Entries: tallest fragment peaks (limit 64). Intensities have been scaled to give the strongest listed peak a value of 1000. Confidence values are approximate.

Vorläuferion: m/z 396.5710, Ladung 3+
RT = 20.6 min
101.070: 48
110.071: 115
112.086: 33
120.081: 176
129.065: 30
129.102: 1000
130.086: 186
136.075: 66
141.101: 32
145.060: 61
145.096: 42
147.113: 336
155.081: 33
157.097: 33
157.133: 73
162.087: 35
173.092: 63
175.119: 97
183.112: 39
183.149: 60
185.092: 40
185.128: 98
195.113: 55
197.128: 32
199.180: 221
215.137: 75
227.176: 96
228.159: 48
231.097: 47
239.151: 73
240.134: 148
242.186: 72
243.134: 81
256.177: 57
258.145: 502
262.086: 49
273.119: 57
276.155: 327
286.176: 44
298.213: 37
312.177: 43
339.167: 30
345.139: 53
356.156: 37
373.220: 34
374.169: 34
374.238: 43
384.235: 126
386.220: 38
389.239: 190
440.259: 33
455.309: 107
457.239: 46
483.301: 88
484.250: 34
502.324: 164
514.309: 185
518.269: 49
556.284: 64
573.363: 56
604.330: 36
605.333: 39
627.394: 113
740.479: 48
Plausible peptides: {"LKSGQTALIEK": "almost certain, 99%"}
Mods: none; Formula: C52H94N14O17; Precursor mass error: -0.8 ppm; Intensity explained: 48%
Annotated peaks: {"101.07": "immonium Q", "129.10": "y1-18", "130.09": "y1-17", "147.11": "y1", "242.19": "b2", "258.15": "y2-18", "273.12": "int. SGQ", "276.16": "y2", "286.18": "int. TAL", "298.21": "int. ALI", "374.17": "int. SGQT", "389.24": "y3", "502.32": "y4", "573.36": "y5"}

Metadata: Sample details: run type: standard. Fragmentation was carried out by HCD. These are synthetic peptides, not a digest.